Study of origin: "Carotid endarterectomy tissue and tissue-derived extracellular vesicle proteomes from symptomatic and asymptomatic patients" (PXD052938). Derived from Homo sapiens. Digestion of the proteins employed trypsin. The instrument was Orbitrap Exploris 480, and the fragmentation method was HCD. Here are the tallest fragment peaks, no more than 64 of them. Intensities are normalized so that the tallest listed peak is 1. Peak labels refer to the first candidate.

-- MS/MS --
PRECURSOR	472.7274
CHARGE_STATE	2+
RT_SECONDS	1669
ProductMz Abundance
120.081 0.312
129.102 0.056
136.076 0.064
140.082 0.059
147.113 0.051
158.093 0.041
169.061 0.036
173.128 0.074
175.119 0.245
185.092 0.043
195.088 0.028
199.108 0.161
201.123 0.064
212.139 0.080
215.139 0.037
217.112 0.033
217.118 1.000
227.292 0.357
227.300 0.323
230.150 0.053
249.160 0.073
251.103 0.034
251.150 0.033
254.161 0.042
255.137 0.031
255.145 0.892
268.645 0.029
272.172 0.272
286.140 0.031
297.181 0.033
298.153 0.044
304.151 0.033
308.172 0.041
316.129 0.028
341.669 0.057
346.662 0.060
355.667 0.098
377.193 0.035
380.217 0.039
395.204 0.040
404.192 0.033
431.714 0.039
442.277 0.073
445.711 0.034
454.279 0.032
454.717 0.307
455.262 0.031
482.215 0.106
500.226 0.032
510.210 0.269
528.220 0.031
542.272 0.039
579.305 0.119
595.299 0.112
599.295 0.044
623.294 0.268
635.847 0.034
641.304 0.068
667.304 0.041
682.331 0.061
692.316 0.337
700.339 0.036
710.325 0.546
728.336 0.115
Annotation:
F immonium: 120.081
b(2)-H2O: 169.061
y(2)-H2O: 199.108
y(2): 217.118
y(5)-H2O^2: 268.645
y(3)-H2O: 286.140
y(3): 304.151
internal GHL: 308.172
b(3)-H2O: 316.129
b(7)-H2O^2: 355.667
internal GHLS: 395.204
b(8)-H2O^2: 404.192
a(5): 500.226
b(5)-H2O: 510.210
b(5): 528.220
b(6)-H2O: 623.294
b(6): 641.304
a(7): 700.339
b(7)-H2O: 710.325
b(7): 728.336
Suggested sequence: EGFGHLSPT (0.55); alternatively other (0.45)
Measured neutral mass: 943.440 Da